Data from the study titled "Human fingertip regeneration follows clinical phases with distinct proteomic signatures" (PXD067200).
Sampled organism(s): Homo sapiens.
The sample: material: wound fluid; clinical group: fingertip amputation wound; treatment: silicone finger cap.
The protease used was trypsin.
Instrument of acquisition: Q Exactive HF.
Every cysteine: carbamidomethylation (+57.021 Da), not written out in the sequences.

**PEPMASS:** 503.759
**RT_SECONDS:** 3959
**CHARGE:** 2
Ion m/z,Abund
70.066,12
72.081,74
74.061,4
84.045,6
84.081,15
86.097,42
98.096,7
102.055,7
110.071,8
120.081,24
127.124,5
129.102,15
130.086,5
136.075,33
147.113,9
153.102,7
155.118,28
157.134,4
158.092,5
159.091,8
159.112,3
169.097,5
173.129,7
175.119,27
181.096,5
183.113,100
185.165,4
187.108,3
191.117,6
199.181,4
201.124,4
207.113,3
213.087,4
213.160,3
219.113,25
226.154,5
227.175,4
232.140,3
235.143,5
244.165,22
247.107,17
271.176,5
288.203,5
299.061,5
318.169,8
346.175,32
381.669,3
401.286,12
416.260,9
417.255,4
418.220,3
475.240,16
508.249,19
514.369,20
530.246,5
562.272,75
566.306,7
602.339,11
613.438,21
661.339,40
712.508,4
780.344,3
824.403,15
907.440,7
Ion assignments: 175.119 -> y1 +R, 232.140 -> y2 +G, 418.220 -> y3 +W, 475.240 -> y4 +G, 562.272 -> y5 +S, 661.339 -> y6 +V, 824.403 -> y7 +Y, 183.113 -> b2 +[+26.0157]-VG, 346.175 -> b3 +Y, 158.092 -> y1-NH3, 98.096 -> a1, 155.118 -> a2, 159.112 -> int(VS-CO), 169.097 -> int(VS-H2O), 187.108 -> int(VS), 72.081 -> imm. V, 136.075 -> imm. Y, 159.091 -> imm. W
Top hit: [+26.0157]-VGYVSGWGR
Confidence: toss-up
Measured neutral mass: 1005.503 Da